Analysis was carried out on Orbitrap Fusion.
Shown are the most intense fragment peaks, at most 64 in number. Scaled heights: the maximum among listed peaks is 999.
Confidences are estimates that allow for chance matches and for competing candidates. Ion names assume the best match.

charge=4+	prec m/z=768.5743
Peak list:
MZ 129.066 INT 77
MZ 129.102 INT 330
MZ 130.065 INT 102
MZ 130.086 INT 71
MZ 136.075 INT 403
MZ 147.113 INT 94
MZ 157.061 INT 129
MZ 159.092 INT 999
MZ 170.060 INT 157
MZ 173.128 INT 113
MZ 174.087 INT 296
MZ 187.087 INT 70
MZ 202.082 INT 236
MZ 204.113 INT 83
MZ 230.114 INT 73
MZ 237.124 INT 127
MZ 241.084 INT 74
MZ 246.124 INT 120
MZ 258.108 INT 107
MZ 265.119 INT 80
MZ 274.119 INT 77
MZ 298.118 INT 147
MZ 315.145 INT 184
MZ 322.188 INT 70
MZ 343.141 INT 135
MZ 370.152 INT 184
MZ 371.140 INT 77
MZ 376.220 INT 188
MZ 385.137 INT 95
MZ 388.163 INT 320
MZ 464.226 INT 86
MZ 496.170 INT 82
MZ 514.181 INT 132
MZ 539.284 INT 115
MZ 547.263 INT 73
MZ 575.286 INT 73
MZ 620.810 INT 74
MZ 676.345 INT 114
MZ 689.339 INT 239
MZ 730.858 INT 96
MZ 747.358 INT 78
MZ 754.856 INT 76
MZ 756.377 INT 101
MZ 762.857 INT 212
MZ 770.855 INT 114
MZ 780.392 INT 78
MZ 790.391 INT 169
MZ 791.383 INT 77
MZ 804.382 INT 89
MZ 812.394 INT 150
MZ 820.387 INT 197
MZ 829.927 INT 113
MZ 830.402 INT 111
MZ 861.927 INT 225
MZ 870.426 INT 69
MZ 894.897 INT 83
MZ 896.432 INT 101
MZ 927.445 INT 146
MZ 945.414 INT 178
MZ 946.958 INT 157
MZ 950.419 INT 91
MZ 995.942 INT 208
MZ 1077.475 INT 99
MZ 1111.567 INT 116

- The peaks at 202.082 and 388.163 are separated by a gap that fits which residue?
  The peaks are 186.081 apart, matching tryptophan (W) with residue mass 186.079.

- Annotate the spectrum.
  129.102: y1-H2O; 130.086: y1-NH3; 136.075: imm(Y); 147.113: y1; 159.092: imm(W); 174.087: a2; 202.082: b2; 230.114: internal-TQ; 237.124: internal-TY-CO; 246.124: internal-SW-CO; 258.108: internal-QE; 265.119: internal-TY; 274.119: internal-SW; 315.145: internal-WQ; 322.188: internal-ALH; 370.152: b3-H2O; 371.140: b3-NH3; 376.220: y3; 388.163: b3; 464.226: y7²⁺; 539.284: y4; 620.810: y10²⁺; 676.345: y5; 689.339: y11²⁺; 754.856: y12²⁺; 790.391: y6; 791.383: y6 M+1; 804.382: y13²⁺; 896.432: y15-H2O²⁺; 927.445: y7; 946.958: y16-H3PO4²⁺; 995.942: y16²⁺; 1077.475: y17²⁺; 1111.567: y9

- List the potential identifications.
  1) NSWQEGDTYT[+79.9663]CVVMHEALHNHYTQK [95%]

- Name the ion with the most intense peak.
  Identity of m/z 159.092: imm(W) - the immonium ion of tryptophan.

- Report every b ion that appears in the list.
  b2 and b3.

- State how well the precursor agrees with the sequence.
  Using the theoretical m/z of 768.5758, one obtains an error of -1.9 ppm.